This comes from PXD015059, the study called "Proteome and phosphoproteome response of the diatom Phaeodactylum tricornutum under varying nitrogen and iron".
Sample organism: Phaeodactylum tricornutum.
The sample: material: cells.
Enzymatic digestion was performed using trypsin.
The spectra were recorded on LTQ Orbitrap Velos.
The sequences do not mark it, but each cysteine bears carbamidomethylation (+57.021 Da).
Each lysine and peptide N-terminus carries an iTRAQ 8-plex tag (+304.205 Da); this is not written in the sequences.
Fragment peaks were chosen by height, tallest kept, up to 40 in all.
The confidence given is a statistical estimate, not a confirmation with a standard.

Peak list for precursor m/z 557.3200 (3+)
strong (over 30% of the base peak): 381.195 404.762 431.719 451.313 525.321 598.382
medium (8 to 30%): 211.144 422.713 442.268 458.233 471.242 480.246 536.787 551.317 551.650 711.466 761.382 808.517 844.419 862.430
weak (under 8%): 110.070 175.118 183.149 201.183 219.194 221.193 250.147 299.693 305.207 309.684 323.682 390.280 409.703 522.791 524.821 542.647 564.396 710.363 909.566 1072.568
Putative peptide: HGFDTPLFK [0.99]
Modified residues: only the fixed ones | Chemical formula: C65[13C]14H120N18[15N]2O19 | Monoisotopic mass: 1668.9449 Da | Error: -4.0 ppm | Bond coverage: 8 of 8 | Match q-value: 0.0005 | Precursor neutral mass: 1668.938 Da | Order not fixed by the main ion series: none
Peak identities:
451.31	y1
598.38	y2
299.69	y2²⁺
711.47	y3
808.52	y4
404.76	y4²⁺
909.57	y5
442.27	b1
250.15	b2²⁺
323.68	b3²⁺
761.38	b4
381.20	b4²⁺
862.43	b5
431.72	b5²⁺
480.25	b6²⁺
1072.57	b7
536.79	b7²⁺
844.42	b5-H2O
422.71	b5-H2O²⁺
471.24	b6-H2O²⁺
551.32	precursor-H2O³⁺
183.15	PL-CO internal
211.14	PL internal
110.07	immonium H
551.65	precursor-H2O³⁺ M+1